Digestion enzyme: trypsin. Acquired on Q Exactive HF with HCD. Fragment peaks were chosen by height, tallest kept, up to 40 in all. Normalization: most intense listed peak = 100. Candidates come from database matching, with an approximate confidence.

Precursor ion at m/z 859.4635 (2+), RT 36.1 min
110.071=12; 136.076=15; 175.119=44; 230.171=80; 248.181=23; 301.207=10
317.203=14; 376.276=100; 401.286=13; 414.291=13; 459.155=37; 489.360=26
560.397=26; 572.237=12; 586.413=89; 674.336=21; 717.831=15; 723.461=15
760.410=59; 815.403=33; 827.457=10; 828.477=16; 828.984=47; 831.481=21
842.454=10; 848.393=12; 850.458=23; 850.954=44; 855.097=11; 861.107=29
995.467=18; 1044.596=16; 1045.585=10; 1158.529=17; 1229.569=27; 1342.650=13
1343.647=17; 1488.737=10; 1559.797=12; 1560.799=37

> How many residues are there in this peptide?
Peptide length = 11 residues.

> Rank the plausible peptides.
[TMT6plex]-SNNESSFYAIK[TMT6plex]
Conf.: 99%

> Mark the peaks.
376.276 is y1 | 230.171 is intact tag | 850.954 is precursor-NH3(2+) | 1229.569 is b9 | 489.360 is y2 | 560.397 is y3 | 850.458 is precursor-H2O(2+) | 674.336 is b4 | 995.467 is b7 | 1158.529 is b8 | 1343.647 is b10+i | 1044.596 is y7 | 136.076 is imm Y | 723.461 is y4 | 317.203 is b1 | 1342.650 is b10 | 848.393 is b6

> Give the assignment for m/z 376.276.
mz=376.276; ion=y1; description=the last residue (K), charge 1+